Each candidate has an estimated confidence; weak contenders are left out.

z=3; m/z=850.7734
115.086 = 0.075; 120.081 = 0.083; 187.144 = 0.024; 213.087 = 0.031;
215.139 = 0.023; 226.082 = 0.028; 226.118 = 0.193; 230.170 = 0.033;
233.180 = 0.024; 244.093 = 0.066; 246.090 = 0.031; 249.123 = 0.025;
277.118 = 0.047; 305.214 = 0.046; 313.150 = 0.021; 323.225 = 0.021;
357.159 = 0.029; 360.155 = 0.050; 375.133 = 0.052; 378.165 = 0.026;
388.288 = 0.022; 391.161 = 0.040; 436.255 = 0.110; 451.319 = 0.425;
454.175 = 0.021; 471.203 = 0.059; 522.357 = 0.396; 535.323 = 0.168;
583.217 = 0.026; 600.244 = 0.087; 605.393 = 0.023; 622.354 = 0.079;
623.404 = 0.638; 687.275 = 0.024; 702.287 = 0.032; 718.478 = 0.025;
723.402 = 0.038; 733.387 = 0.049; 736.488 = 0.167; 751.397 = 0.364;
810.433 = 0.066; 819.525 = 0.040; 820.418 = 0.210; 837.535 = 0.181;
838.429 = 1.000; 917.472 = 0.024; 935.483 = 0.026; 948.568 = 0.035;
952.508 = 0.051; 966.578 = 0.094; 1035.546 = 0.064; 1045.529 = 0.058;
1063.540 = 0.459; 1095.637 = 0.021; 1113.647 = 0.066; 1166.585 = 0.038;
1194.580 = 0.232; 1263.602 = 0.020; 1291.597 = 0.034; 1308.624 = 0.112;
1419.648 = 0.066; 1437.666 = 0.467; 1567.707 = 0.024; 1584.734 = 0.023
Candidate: (tmtpro)-MVSESPQMNEFETLTAK(tmtpro)
Reliability: 0.99
Modifications: a TMTpro tag on the N-terminus and a TMTpro tag on K17
Formula: C98[13C]14H182N22[15N]4O36S2
Precursor error: -0.7 ppm
Intensity explained: 95%
Residues whose order the peaks leave open: none
Fragment annotation: 451.319 is y1 | 522.357 is y2 | 623.404 is y3 | 736.488 is y4 | 837.535 is y5 | 966.578 is y6 | 1113.647 is y7 | 436.255 is b1 | 535.323 is b2 | 622.354 is b3 | 751.397 is b4 | 838.429 is b5 | 935.483 is b6 | 1063.540 is b7 | 1194.580 is b8 | 1308.624 is b9 | 1437.666 is b10 | 1584.734 is b11 | 605.393 is y3-H2O | 718.478 is y4-H2O | 819.525 is y5-H2O | 948.568 is y6-H2O | 1095.637 is y7-H2O | 733.387 is b4-H2O | 820.418 is b5-H2O | 917.472 is b6-H2O | 1045.529 is b7-H2O | 1291.597 is b9-NH3 | 1419.648 is b10-H2O | 1567.707 is b11-NH3 | 723.402 is a4 | 810.433 is a5 | 1035.546 is a7 | 1166.585 is a8 | 187.144 is int TL-CO | 215.139 is int TL | 226.082 is int NE-H2O | 226.118 is int PQ | 244.093 is int NE | 246.090 is int MN | 249.123 is int EF-CO | 277.118 is int EF | 313.150 is int SPQ | 357.159 is int PQM | 360.155 is int FET-H2O | 375.133 is int MNE | 378.165 is int FET | 391.161 is int NEF | 471.203 is int PQMN | 600.244 is int PQMNE | 120.081 is immonium F | 305.214 is tag ion

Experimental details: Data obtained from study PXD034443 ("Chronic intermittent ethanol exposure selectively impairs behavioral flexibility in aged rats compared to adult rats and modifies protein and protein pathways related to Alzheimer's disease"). Sample from Rattus norvegicus. Experimental condition: material: hippocampus; time: aged (70 weeks old at start); tmt mix: ethanol gavage and water gavage rats; fraction: 23. Digested with trypsin. Spectra from Q Exactive HF.